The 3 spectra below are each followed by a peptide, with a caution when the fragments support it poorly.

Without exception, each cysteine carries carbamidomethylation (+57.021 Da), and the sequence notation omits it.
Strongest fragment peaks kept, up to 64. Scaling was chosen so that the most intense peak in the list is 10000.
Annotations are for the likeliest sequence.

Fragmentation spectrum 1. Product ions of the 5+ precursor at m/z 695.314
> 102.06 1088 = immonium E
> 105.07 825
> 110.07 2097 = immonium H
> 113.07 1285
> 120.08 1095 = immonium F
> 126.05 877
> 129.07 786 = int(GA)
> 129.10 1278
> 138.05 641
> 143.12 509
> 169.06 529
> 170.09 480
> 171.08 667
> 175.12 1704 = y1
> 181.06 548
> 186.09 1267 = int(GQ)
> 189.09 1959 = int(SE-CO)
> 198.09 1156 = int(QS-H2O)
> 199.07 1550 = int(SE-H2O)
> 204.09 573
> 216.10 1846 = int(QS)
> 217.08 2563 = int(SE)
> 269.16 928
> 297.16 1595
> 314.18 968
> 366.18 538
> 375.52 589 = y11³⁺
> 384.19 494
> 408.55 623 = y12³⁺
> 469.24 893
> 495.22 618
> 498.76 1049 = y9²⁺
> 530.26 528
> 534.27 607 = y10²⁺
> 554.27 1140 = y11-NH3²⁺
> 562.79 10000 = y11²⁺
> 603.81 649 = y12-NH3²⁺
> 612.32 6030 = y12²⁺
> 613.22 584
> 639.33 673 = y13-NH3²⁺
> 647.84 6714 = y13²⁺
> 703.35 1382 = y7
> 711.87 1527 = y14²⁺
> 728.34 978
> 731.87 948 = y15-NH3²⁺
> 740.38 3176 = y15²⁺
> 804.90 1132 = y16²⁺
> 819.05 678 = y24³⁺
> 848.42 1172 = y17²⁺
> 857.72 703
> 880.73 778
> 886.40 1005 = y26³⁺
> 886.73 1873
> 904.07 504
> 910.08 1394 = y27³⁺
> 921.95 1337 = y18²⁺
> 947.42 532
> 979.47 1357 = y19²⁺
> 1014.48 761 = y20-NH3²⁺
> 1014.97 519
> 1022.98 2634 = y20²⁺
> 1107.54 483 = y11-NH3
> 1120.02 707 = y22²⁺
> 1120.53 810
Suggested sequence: RGVSESQ(deam)ASDSEGHSDFSEGQAVGAHRQSGAGQR (confidence 0.85); alternatively RGVSESQASDSEGHSDFSEGQAVGAHRQSGAGQR at M+1 (confidence 0.05)
A deamidated peptide is hard to tell from a heavier isotope of the unmodified one.
Intensity explained: 75% | Cleavages seen: 18 of 33

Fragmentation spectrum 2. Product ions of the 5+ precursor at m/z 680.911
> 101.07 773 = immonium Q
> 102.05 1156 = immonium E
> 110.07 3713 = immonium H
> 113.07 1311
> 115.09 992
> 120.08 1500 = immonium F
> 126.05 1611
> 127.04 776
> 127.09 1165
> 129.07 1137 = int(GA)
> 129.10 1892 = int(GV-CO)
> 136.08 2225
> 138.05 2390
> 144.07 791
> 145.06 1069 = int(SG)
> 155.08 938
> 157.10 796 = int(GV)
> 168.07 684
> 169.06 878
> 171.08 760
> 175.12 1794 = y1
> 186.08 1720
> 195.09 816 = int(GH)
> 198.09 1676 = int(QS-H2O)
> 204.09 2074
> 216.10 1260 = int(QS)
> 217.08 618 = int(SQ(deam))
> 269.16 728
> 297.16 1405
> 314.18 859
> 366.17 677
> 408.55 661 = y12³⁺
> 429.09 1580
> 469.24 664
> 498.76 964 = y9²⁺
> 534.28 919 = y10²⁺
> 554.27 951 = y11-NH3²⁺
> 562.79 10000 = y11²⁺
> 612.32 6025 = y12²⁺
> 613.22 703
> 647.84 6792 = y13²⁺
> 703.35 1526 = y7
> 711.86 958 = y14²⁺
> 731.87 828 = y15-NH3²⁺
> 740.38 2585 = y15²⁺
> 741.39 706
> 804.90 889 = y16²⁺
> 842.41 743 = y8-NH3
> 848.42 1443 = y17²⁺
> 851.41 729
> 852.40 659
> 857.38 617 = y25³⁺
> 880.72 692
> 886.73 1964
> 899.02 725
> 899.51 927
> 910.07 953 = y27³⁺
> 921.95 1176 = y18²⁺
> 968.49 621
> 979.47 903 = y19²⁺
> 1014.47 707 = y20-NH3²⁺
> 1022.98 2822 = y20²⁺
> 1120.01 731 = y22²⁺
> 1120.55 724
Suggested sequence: RGVSGSQ(deam)ASDSEGHSDFSEGQAVGAHRQSGAGQR (confidence 0.75); alternatively RGVSGSQASDSEGHSDFSEGQAVGAHRQSGAGQR at M+1 (confidence 0.15)
A deamidated peptide is hard to tell from a heavier isotope of the unmodified one.

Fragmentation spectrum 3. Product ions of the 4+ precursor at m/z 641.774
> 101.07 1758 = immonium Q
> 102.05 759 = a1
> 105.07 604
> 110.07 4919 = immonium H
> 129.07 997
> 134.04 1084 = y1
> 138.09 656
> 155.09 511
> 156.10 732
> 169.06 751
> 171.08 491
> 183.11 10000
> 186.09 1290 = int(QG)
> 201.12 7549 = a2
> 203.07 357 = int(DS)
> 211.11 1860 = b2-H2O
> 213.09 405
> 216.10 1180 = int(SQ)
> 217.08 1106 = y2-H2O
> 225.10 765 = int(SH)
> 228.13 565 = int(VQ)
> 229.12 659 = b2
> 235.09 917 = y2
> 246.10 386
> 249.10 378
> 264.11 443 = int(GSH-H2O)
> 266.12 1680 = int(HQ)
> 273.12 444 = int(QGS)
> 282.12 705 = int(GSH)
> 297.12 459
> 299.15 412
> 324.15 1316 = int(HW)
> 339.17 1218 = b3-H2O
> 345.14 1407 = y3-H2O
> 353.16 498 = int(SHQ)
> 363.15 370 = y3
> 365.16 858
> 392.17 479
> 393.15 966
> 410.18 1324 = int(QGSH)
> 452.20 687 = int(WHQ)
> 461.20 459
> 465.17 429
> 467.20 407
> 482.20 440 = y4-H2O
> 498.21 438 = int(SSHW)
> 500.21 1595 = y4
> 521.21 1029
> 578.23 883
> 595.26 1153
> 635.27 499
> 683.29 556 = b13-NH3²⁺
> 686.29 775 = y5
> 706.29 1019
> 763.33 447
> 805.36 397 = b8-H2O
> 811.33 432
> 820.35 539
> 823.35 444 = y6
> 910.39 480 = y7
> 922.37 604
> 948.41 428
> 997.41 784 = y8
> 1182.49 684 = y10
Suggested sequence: EVQGSHQGQTDSQGQSSHWHQTD (confidence 0.90)
Intensity explained: 60% | Cleavages seen: 10 of 22

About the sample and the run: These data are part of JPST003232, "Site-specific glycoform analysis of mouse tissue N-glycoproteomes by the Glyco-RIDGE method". Source organism: Mus musculus. Conditions of this sample: material: stomach. The enzyme used for digestion was trypsin. The mass spectrometer used for acquisition was LTQ Orbitrap Velos.